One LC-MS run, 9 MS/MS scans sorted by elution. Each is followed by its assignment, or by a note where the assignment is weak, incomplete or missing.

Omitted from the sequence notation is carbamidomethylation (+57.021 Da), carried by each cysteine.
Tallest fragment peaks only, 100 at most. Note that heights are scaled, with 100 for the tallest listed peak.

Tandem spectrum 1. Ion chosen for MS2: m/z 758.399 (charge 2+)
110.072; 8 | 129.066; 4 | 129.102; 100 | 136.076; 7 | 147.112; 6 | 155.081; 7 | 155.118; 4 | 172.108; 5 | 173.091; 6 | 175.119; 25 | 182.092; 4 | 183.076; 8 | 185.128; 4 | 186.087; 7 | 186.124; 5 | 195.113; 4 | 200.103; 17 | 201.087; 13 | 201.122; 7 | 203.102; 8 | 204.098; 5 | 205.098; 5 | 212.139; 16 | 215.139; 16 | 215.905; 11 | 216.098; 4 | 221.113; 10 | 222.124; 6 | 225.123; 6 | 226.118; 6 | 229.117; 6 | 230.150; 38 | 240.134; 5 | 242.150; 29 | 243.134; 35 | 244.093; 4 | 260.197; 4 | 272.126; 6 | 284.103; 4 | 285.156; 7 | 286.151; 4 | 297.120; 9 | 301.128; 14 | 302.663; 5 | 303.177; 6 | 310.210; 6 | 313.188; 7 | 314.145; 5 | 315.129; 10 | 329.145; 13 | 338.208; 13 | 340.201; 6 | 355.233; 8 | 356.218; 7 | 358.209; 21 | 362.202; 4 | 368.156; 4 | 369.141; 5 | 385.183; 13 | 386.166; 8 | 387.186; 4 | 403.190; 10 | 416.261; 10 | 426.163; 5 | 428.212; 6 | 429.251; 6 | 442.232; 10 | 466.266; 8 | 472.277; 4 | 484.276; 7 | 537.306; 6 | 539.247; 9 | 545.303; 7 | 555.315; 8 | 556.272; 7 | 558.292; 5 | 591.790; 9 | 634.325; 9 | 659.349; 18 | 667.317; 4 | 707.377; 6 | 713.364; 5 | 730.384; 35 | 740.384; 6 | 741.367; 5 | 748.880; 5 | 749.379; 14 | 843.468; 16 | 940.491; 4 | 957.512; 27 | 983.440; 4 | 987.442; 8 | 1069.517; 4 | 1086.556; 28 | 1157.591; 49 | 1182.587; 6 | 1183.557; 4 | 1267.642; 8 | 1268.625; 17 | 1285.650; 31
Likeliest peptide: TKQAENLANELQR with an M+1 precursor
Confidence in the match: near certain
Other contenders: none found
Molecular formula: C62H107N21O23 | Bonds covered: 12 of 12 | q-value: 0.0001 | Protein match: Paramyosin (EmuJ_000763300, A0A068YCY6) | Neutral mass: 1514.783 Da (M+1 peak) | Order not fixed by the main ion series: none
Peak labels: y1 175.12 | b2-H2O 212.14 | b2 230.15 | y2-NH3 286.15 | internal-AEN-H2O 297.12 | y2 303.18 | internal-AEN 315.13 | internal-QAE 329.15 | b3-H2O 340.20 | b3 358.21 | y3 416.26 | internal-AENL 428.21 | y4 545.30 | b5 558.29 | y11-H2O^2 634.33 | y5 659.35 | y12^2 707.38 | y6-NH3 713.36 | y6 730.38 | precursor-NH3^2 749.38 | y7 843.47 | y8-NH3 940.49 | y8 957.51 | y9 1086.56 | y10 1157.59 | y11-H2O 1267.64 | y11-NH3 1268.63 | y11 1285.65

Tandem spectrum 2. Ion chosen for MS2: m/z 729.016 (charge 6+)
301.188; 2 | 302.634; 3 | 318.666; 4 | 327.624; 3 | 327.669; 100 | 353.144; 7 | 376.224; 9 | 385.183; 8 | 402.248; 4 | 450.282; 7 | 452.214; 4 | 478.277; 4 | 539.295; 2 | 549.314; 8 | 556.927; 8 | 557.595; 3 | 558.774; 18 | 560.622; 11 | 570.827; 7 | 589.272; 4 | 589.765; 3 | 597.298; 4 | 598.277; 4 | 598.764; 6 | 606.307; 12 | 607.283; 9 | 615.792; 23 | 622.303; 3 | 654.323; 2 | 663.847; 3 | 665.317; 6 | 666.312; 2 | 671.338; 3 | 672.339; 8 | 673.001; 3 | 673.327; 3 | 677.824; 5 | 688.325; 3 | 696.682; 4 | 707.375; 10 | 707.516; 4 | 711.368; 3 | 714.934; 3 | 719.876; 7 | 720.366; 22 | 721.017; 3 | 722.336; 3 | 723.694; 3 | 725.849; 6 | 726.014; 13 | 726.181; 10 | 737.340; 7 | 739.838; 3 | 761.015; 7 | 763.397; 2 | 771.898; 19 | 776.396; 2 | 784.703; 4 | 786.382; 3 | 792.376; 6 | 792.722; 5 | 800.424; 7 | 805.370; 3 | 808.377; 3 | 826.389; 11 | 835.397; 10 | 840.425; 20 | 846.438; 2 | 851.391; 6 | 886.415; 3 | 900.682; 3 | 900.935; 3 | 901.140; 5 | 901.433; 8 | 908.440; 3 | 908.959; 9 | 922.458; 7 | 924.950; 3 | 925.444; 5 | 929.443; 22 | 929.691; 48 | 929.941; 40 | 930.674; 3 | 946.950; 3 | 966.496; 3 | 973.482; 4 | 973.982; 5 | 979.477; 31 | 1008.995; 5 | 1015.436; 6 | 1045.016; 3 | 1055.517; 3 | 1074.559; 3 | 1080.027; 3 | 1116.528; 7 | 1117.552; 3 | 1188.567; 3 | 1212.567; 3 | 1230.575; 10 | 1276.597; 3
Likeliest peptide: ERRPN(deam)DVGEREAEEPVESEAAAEHHESGEAIRPAEVTQR with an M+1 precursor
Confidence in the match: very likely
Other contenders: none found
Molecular formula: C178H283N59O70 | Bonds covered: 19 of 38 | Protein match: Expressed conserved protein (EmuJ_000412500, A0A068Y422) | Neutral mass: 4368.052 Da (M+1 peak) | Order not fixed by the main ion series: E1-P4, V7-G8, E9-E14, S18-E19, G28-E29, A30-R32, P33-R39
Peak labels: b5-H2O^2 318.67 | b5^2 327.67 | b6^2 385.18 | b4 539.30 | b14^3 556.93 | y15^3 560.62 | y10^2 570.83 | b15^3 589.27 | b10-NH3^2 597.30 | y16^3 606.31 | b16^3 622.30 | b5 654.32 | y12^2 663.85 | b17^3 665.32 | y18^3 673.00 | y19^3 696.68 | y13^2 707.38 | y20^3 720.37 | precursor-H2O^6 725.85 | precursor-NH3^6 726.01 | precursor-NH3^6 13C 726.18 | b19^3 737.34 | b20^3 761.02 | y14-NH3^2 763.40 | y14^2 771.90 | b21^3 784.70 | y22^3 792.38 | y7 800.42 | b22^3 808.38 | y23^3 835.40 | y15^2 840.43 | b23^3 851.39 | b8-NH3 908.44 | y16^2 908.96 | b8 925.44 | y17^2 973.48 | y17^2 13C 973.98 | y18^2 1009.00 | y20^2 1080.03 | b23^2 1276.60

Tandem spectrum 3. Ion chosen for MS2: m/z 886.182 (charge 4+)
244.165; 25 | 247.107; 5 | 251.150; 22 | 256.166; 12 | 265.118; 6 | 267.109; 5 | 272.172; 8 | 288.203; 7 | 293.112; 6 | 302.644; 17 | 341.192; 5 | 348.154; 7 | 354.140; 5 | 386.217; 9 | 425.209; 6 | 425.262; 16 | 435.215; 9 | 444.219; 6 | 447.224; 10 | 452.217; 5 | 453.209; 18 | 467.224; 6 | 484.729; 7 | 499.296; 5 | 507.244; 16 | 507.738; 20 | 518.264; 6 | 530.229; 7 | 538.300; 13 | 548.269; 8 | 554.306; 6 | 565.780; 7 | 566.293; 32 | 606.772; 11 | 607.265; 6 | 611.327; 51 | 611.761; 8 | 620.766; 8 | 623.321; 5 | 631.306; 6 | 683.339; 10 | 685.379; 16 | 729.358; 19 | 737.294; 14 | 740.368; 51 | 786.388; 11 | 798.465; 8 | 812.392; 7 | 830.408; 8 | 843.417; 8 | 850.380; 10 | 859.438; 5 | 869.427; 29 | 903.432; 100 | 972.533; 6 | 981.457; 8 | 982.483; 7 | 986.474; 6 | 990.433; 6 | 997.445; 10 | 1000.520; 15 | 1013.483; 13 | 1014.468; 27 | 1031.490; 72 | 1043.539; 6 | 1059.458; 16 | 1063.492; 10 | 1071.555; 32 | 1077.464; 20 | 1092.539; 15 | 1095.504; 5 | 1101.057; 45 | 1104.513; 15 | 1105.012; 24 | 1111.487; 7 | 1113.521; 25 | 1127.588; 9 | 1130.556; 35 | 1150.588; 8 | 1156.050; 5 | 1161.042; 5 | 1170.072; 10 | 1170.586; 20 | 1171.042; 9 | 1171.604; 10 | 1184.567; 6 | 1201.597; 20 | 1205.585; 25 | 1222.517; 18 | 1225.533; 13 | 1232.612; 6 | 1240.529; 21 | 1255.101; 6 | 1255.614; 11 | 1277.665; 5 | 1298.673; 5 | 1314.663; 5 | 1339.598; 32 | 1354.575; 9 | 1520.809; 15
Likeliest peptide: VSEHLYTCSYVPSRPGQYTLAVQYEGEHIR with an M+2 precursor
Confidence in the match: near certain
Other contenders: none found
Molecular formula: C157H235N43O49S | Bonds covered: 19 of 29 | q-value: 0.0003 | Protein match: Filamin (EmuJ_000859700, A0A068YFL8) | Neutral mass: 3540.699 Da (M+2 peak) | Order not fixed by the main ion series: V1-H4, P12-Q17, Y18-T19, I29-R30
Peak labels: internal-YT-H2O 247.11 | internal-HL 251.15 | internal-YT 265.12 | internal-EH 267.11 | y2 288.20 | internal-YE 293.11 | internal-PSR 341.19 | internal-SEH 354.14 | y3 425.26 | internal-SYVP 447.22 | y7^2 452.22 | b4 453.21 | internal-SEHL 467.22 | y8-H2O^2 507.24 | y8-NH3^2 507.74 | b9-H2O^2 530.23 | a5 538.30 | y4 554.31 | y9^2 565.78 | b5 566.29 | y5 611.33 | b10-H2O^2 611.76 | b10^2 620.77 | internal-PSRPGQ 623.32 | b6 729.36 | y6 740.37 | b7-H2O 812.39 | b7 830.41 | y7 903.43 | b17^2 981.46 | b8 990.43 | y8-H2O 1013.48 | y8-NH3 1014.47 | y8 1031.49 | y18-H2O^2 1043.54 | b9-H2O 1059.46 | b9 1077.46 | y19-NH3^2 1092.54 | y19^2 1101.06 | b19-H2O^2 1104.51 | b19-NH3^2 1105.01 | b19^2 1113.52 | y9 1130.56 | y20^2 1150.59 | b20-H2O^2 1161.04 | b20^2 1170.07 | y10-NH3 1184.57 | y10 1201.60 | b21^2 1205.59 | b10-H2O 1222.52 | b10 1240.53 | b22^2 1255.10 | y11 1314.66 | b11 1339.60

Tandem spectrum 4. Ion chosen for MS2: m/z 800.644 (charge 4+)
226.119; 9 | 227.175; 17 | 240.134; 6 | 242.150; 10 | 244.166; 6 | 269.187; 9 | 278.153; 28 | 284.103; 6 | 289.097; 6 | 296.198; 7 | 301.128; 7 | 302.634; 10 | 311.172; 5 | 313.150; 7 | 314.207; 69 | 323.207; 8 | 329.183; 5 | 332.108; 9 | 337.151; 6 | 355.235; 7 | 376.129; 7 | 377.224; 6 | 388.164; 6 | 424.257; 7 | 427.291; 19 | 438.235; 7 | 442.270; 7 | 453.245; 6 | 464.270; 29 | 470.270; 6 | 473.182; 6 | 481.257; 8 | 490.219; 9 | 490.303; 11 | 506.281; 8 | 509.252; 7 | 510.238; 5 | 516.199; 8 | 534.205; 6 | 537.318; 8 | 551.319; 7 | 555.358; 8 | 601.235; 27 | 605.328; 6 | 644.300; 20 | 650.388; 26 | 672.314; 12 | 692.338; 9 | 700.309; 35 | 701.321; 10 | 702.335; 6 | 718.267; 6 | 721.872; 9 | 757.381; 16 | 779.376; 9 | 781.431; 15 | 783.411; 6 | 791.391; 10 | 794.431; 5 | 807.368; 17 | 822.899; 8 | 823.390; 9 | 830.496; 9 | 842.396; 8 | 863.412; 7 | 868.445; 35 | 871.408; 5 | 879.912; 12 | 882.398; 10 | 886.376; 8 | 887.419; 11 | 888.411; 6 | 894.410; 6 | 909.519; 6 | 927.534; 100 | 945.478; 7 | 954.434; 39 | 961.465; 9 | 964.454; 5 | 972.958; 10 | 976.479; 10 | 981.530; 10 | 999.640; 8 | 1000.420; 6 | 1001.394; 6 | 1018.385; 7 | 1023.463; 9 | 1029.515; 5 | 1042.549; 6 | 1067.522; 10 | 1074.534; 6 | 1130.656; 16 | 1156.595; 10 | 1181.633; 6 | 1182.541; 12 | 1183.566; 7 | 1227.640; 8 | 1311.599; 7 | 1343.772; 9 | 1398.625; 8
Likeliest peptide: SLILQPGASCQVWNSDSGAANDPPKDLVMK with an M+1 precursor
Confidence in the match: very likely
Other contenders: none found
Molecular formula: C137H220N38O46S2 | Bonds covered: 17 of 29 | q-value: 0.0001 | Protein match: Lamin dm0 (EmuJ_000973500, A0A068YB74) | Neutral mass: 3198.547 Da (M+1 peak) | Order not fixed by the main ion series: S1-I3, P6-V12, S17-A19, P24-K25, M29-K30
Peak labels: internal-PGA 226.12 | y2 278.15 | b3-H2O 296.20 | internal-PGAS 313.15 | b3 314.21 | internal-PPK 323.21 | internal-ILQ 355.24 | internal-SCQ 376.13 | y3 377.22 | internal-CQV 388.16 | b4 427.29 | internal-DPPK 438.24 | y8^2 464.27 | internal-PGASC 473.18 | y4 490.30 | internal-PPKDL 551.32 | b5 555.36 | internal-PGASCQ 601.24 | y5 605.33 | internal-PPKDLV 650.39 | y14^2 721.87 | y15^2 779.38 | y16^2 822.90 | y7 830.50 | y17-NH3^2 871.41 | y17^2 879.91 | y8-H2O 909.52 | y8 927.53 | y18-NH3^2 964.45 | y18^2 972.96 | y9 1042.55 | y10 1156.60 | y11 1227.64

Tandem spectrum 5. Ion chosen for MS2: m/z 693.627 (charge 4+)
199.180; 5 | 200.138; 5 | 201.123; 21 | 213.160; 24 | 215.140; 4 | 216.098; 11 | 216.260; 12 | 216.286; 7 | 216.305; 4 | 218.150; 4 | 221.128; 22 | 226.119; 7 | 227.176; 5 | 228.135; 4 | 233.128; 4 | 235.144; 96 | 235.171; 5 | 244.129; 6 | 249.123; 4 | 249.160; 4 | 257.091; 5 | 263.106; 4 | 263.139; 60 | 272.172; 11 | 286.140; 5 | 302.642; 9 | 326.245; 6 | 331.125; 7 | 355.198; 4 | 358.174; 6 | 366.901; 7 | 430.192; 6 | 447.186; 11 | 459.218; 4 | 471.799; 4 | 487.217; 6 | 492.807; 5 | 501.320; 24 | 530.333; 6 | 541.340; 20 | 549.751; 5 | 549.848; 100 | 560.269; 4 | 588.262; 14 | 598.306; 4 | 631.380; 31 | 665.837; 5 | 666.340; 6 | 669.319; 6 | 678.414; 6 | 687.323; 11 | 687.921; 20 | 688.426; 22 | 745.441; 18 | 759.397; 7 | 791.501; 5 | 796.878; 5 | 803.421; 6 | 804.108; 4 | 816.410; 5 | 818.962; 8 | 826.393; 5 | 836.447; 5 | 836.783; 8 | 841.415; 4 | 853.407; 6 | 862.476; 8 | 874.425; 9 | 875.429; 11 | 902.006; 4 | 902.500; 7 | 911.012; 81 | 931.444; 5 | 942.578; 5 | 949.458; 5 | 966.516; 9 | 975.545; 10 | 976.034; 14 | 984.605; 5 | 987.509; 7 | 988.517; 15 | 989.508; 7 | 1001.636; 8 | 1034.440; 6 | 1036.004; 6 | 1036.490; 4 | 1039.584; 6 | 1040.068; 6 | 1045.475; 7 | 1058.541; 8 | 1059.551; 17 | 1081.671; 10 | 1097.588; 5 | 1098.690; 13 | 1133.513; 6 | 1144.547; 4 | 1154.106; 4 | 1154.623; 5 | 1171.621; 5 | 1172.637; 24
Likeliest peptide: VYVTNDKEPSFDLYPPLLHLRPR with an M+2 precursor
Confidence in the match: near certain
Other contenders: none found
Molecular formula: C129H197N33O35 | Bonds covered: 17 of 22 | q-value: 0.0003 | Protein match: Ubiquitin carboxyl-terminal hydrolase (EmuJ_000837800, A0A068YBX3) | Neutral mass: 2770.479 Da (M+2 peak) | Order not fixed by the main ion series: V1-Y2, N5-D6, P16-L17, H19-L20, P22-R23
Peak labels: internal-LL-CO 199.18 | internal-VT 201.12 | internal-TN 216.10 | internal-LL 227.18 | a2 235.14 | internal-DK 244.13 | b2 263.14 | y2 272.17 | internal-TND 331.13 | internal-KEP 355.20 | internal-NDK 358.17 | y9^3 366.90 | internal-VTND 430.19 | internal-PSFD 447.19 | internal-TNDK 459.22 | internal-NDKE 487.22 | y8-NH3^2 492.81 | y8^2 501.32 | y9-NH3^2 541.34 | y9^2 549.85 | b5-NH3 560.27 | y10^2 631.38 | y5 678.41 | y11^2 687.92 | y11^2 13C 688.43 | y12^2 745.44 | y6 791.50 | y20^3 803.42 | y13^2 818.96 | y21^3 836.45 | y21^3 13C 836.78 | y14^2 862.48 | y15-H2O^2 902.01 | y15-NH3^2 902.50 | y15^2 911.01 | b8-H2O 931.44 | b8 949.46 | y16-H2O^2 966.52 | y16^2 975.55 | y8-NH3 984.61 | y8 1001.64 | y17^2 1039.58 | y9-NH3 1081.67 | y9 1098.69 | y19^2 1154.11 | b20^2 1171.62

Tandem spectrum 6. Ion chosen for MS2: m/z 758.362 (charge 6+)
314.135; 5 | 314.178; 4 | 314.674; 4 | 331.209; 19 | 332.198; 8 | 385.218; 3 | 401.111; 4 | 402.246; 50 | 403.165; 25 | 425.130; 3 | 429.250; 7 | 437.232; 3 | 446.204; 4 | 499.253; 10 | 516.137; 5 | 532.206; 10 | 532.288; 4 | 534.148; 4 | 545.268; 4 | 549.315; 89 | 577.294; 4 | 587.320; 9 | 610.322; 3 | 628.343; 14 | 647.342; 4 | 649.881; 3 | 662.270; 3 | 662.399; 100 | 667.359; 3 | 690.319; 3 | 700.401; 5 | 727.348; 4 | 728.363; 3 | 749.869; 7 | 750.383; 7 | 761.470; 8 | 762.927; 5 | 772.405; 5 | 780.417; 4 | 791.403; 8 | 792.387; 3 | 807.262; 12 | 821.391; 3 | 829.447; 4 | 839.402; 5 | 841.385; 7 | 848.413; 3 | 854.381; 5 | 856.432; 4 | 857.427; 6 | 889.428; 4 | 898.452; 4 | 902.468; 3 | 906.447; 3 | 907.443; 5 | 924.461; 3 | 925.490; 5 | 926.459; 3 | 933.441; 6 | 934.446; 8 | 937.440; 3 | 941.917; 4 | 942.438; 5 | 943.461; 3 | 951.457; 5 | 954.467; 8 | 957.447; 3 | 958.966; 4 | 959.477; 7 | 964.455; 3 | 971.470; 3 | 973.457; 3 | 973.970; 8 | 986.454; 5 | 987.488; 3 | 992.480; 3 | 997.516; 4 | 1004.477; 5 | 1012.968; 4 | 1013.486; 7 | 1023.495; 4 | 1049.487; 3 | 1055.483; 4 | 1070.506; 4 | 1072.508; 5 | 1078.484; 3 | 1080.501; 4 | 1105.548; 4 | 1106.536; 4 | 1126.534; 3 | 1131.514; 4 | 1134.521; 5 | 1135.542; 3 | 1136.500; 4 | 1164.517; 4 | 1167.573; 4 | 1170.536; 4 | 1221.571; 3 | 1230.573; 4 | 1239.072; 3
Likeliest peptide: CLEECDPESGKPAIYEVEGKHEDGTPFKDTFNTVLFAVGR with an M+3 precursor
Confidence in the match: toss-up
Other contenders: none found
Neutral mass: 4544.128 Da (M+3 peak)
Peak labels: internal-PES 314.14 | y3 331.21 | internal-LFA 332.20 | y4-NH3 385.22 | y4 402.25 | b3 403.17 | internal-PESGK 499.25 | b4 532.21 | y5-NH3 532.29 | internal-EECD 534.15 | y5 549.32 | y6 662.40 | y7 761.47 | b6 807.26

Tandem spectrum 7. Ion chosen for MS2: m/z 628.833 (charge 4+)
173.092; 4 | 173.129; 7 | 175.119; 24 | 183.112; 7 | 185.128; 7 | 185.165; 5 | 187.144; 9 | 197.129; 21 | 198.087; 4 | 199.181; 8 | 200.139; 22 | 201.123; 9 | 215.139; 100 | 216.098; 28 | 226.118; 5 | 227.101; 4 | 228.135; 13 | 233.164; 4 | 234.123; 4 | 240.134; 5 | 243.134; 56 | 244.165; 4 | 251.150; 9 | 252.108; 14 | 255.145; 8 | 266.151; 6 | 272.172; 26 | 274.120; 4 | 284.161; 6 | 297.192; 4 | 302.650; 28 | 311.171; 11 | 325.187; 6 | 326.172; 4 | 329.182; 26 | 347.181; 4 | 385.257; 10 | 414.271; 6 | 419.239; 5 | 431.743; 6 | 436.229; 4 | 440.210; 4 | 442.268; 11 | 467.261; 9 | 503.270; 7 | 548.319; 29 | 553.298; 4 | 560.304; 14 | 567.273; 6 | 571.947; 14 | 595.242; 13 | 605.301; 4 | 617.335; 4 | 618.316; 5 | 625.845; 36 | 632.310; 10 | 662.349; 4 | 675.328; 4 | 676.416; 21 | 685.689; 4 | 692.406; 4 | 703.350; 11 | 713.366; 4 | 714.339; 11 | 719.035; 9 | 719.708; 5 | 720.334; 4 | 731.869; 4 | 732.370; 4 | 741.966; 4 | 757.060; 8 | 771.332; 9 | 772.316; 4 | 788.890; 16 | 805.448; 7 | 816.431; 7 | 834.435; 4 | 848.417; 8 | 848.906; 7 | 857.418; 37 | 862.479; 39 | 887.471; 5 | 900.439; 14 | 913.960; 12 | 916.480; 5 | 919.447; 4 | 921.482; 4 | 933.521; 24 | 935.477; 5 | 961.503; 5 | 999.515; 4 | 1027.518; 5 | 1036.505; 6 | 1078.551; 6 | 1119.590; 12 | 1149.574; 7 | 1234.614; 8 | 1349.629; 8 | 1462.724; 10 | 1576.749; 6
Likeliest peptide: LEITNLIHNLDDWAGEKYIPR with an M+2 precursor
Confidence in the match: near certain
Other contenders: none found
Molecular formula: C114H176N30O34 | Bonds covered: 18 of 20 | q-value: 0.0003 | Protein match: Aldehyde dehydrogenase (A0A068Y8L2) | Neutral mass: 2511.303 Da (M+2 peak) | Order not fixed by the main ion series: L1-E2, N5-L6
Peak labels: y1 175.12 | internal-TN-H2O 198.09 | internal-NL-CO 200.14 | a2 215.14 | internal-TN 216.10 | internal-NL 228.14 | b2 243.13 | internal-IH 251.15 | internal-HN 252.11 | y2-NH3 255.15 | y4-NH3^2 266.15 | y2 272.17 | internal-ITN-H2O 311.17 | internal-ITN 329.18 | y3 385.26 | y7^2 431.74 | internal-ITNL 442.27 | y8^2 467.26 | y4 548.32 | b5-H2O 553.30 | y9^2 560.30 | y14^3 571.95 | y11^2 675.33 | y5 676.42 | y18^3 719.04 | y12^2 731.87 | y12^2 13C 732.37 | y13^2 788.89 | y6 805.45 | y14-H2O^2 848.42 | y14-NH3^2 848.91 | y14^2 857.42 | y7 862.48 | y15^2 913.96 | y8-NH3 916.48 | y8 933.52 | y16-H2O^2 961.50 | y17^2 1027.52 | y9 1119.59 | y10 1234.61 | y11 1349.63 | y12 1462.72 | y13 1576.75

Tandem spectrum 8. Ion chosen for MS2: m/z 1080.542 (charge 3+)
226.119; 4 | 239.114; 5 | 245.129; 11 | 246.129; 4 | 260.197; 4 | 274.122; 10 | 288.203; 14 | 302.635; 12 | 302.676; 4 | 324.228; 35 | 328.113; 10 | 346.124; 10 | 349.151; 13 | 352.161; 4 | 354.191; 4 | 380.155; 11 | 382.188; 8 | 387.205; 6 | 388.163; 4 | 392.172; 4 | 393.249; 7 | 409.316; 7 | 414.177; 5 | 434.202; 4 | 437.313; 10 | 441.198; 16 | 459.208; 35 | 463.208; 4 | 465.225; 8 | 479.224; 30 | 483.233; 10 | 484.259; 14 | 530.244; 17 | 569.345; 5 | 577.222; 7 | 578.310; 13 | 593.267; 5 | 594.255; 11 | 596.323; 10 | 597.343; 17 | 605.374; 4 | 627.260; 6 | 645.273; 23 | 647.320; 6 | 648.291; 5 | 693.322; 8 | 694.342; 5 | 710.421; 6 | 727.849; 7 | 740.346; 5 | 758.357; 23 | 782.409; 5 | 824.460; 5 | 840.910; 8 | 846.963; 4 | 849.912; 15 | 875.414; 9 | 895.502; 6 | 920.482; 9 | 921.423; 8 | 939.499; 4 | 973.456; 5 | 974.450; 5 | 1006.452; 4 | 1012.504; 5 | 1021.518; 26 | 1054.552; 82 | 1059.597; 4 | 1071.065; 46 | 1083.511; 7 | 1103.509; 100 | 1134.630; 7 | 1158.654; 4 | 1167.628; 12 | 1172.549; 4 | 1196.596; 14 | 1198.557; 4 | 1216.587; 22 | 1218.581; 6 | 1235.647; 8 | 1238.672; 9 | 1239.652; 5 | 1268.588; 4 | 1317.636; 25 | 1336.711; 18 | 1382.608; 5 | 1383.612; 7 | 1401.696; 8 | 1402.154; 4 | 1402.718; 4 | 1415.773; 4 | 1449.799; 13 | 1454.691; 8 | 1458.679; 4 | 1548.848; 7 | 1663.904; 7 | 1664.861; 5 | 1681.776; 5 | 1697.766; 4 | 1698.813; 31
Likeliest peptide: IPILCLNAADDPFVPFHTLPMGAVNAAGCR with an M+2 precursor
Confidence in the match: near certain
Other contenders: none found
Molecular formula: C144H225N39O40S3 | Bonds covered: 17 of 29 | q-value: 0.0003 | Protein match: Alpha (EmuJ_000295900, A0A068XZG5) | Neutral mass: 3238.604 Da (M+2 peak) | Order not fixed by the main ion series: I1-I3, A9-D11, P12-V14, P15-F16, G22-V24, N25-A26, G28-R30
Peak labels: b3 324.23 | internal-DDP 328.11 | internal-PFH 382.19 | internal-ILC 387.21 | internal-CLN 388.16 | y3 392.17 | a4 409.32 | b4 437.31 | y4 463.21 | internal-PFHT 483.23 | internal-PILC 484.26 | a5 569.35 | b5 597.34 | y6 648.29 | b6 710.42 | y14^2 727.85 | b7 824.46 | y16-H2O^2 840.91 | y16^2 849.91 | y9 875.41 | b8 895.50 | y10 1006.45 | y19-H2O^2 1012.50 | y19^2 1021.52 | y11 1103.51 | b11 1196.60 | y23-H2O^2 1198.56 | y12 1216.59 | y13 1317.64 | y14 1454.69 | y16-NH3 1681.78 | y16 1698.81

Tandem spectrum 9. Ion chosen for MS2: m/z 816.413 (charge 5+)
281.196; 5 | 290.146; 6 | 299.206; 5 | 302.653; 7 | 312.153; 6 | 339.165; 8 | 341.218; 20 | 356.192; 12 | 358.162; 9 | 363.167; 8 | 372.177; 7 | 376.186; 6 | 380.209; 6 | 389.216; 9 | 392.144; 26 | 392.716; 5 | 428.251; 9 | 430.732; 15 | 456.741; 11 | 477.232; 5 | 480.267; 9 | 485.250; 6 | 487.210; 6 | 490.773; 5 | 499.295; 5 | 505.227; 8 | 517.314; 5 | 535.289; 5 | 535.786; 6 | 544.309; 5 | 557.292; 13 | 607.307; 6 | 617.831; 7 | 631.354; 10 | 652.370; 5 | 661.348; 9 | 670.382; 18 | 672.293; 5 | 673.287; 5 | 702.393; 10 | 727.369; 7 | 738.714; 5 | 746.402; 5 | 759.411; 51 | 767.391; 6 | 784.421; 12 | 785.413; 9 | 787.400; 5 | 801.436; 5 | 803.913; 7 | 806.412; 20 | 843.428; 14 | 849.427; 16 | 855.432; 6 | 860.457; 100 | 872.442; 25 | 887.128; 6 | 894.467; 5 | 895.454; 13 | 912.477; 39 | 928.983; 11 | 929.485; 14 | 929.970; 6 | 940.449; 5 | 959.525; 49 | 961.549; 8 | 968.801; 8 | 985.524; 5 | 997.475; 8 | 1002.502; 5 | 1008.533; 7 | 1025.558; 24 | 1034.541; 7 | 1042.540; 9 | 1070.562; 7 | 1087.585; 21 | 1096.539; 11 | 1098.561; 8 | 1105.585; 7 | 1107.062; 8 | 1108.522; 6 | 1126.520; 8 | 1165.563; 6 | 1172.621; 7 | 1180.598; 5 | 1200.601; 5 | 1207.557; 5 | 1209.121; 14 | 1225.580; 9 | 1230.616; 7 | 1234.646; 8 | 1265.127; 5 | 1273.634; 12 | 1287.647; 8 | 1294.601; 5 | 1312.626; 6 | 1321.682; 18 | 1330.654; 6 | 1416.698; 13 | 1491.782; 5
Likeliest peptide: GKLEELNQLFDEIEGFENLLHDAVSFQVTGANKVDR with an M+3 precursor
Confidence in the match: near certain
Other contenders: none found
Molecular formula: C180H280N48O60 | Bonds covered: 31 of 35 | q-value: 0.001 | Protein match: Epidermal growth factor receptor kinase (EmuJ_000203000, A0A087W156) | Neutral mass: 4077.029 Da (M+3 peak) | Order not fixed by the main ion series: G1-L3, A23-V24, D35-R36
Peak labels: b3-H2O 281.20 | y2 290.15 | b3 299.21 | internal-NLL 341.22 | internal-LNQ 356.19 | internal-DEI 358.16 | internal-SFQ 363.17 | internal-LEE 372.18 | internal-LFD 376.19 | y7^2 380.21 | y3 389.22 | internal-FDE 392.14 | b7^2 392.72 | b4 428.25 | y8^2 430.73 | b8^2 456.74 | y9^2 480.27 | y4-H2O 499.30 | internal-LFDE 505.23 | y4 517.31 | y10-H2O^2 535.29 | y10-NH3^2 535.79 | b5 557.29 | y11^2 617.83 | y5 631.35 | b6-H2O 652.37 | y12^2 661.35 | b6 670.38 | y6 702.39 | y14^2 746.40 | y7 759.41 | b7-NH3 767.39 | b7 784.42 | y21^3 787.40 | y15^2 803.91 | y22^3 806.41 | y8-NH3 843.43 | y23^3 849.43 | y8 860.46 | y16^2 872.44 | y24^3 887.13 | b8-H2O 894.47 | b8-NH3 895.45 | b8 912.48 | y17^2 928.98 | y17^2 13C 929.49 | y9 959.53 | y18^2 985.52 | b9-NH3 1008.53 | b9 1025.56 | y19^2 1042.54 | y10-NH3 1070.56 | y10 1087.59 | y20-NH3^2 1098.56 | y20^2 1107.06 | b10 1172.62 | y21^2 1180.60 | y22-NH3^2 1200.60 | y22^2 1209.12 | y11 1234.65 | y23-NH3^2 1265.13 | y23^2 1273.63 | b11 1287.65 | y12 1321.68 | b12 1416.70 | y14 1491.78

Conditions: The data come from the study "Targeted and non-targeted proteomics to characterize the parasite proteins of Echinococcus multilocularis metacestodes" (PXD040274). The sample derives from Echinococcus multilocularis. Experimental condition: material: metacestode vesicle tissue; method: nanoLC C18, Q Exactive, data-dependent label-free. Peptides were generated by digestion with trypsin. Frag. method: HCD.